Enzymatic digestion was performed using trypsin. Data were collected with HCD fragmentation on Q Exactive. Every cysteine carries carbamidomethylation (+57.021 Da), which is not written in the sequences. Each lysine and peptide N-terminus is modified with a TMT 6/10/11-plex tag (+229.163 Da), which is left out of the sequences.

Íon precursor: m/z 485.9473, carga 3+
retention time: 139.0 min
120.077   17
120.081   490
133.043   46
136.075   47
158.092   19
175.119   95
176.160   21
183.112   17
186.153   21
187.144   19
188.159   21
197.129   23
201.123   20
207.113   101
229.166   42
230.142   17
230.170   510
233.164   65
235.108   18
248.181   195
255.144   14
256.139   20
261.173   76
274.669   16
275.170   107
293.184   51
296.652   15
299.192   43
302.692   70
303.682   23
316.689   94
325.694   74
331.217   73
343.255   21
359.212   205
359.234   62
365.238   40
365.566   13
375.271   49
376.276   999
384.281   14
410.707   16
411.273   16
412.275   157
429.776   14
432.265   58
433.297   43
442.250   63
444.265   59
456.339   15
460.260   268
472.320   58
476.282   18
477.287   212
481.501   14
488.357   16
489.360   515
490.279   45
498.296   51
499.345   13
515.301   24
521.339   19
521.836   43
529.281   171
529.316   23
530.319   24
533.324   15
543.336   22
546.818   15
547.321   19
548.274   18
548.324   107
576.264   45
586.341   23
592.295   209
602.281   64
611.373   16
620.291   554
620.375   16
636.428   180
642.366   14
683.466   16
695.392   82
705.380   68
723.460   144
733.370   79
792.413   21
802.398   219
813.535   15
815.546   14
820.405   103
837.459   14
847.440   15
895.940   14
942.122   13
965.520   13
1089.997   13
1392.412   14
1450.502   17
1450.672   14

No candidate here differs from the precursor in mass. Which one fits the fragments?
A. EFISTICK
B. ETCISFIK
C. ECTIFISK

B, namely ETCISFIK. How many b and y ions does each candidate match? 3 for A, 9 for B and 5 for C.

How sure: very strong
Matched peaks:
imm(F) 120.081
imm(C(cam)) 133.043
IS-H2O internal 183.112
IS internal 201.123
SF-CO internal 207.113
cleaved tag 230.170
SF internal 235.108
a1 331.217
b1 359.212
y1 376.276
a2 432.265
b2-H2O 442.250
b2 460.260
y2 489.360
y6-NH3 2+ 490.279
a3 592.295
b3-H2O 602.281
b3 620.291
y3 636.428
a4 705.380
y4 723.460
b4 733.370
a5 792.413
b5-H2O 802.398
b5 820.405